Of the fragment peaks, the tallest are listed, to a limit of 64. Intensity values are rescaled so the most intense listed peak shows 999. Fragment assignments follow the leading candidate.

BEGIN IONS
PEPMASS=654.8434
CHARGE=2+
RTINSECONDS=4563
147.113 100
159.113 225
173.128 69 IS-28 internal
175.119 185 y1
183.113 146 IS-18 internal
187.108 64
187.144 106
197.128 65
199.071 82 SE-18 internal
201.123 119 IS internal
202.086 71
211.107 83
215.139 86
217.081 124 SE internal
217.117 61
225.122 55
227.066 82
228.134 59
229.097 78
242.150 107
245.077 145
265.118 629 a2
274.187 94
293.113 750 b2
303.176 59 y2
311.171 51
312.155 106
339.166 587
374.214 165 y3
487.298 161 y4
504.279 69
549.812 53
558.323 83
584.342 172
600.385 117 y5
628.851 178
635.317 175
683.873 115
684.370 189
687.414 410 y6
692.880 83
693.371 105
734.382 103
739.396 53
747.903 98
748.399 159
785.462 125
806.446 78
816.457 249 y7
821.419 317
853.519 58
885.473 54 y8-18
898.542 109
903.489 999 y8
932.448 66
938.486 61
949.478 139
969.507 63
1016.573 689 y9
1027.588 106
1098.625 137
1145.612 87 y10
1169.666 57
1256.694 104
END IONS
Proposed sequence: YEISESLLAQR
P(correct): 0.99
Alternatives: none in contention
Mods: none; Molecular formula: C57H93N15O20; Calculated mass: 1307.6721 Da; Precursor error: +0.1 ppm; Explained intensity: 49%; Cleavages seen: 10 of 10; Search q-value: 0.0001; Precursor neutral mass: 1307.672 Da; Order taken from the database: none

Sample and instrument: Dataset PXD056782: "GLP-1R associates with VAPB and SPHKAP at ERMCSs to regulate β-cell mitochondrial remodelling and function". The sample is from Rattus norvegicus. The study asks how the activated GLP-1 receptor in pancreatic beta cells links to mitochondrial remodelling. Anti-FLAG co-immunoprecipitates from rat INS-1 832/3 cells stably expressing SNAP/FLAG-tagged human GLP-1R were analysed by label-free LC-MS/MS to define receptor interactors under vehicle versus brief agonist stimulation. Protein digestion was performed with trypsin. Fragmentation by HCD; spectra measured on Q Exactive.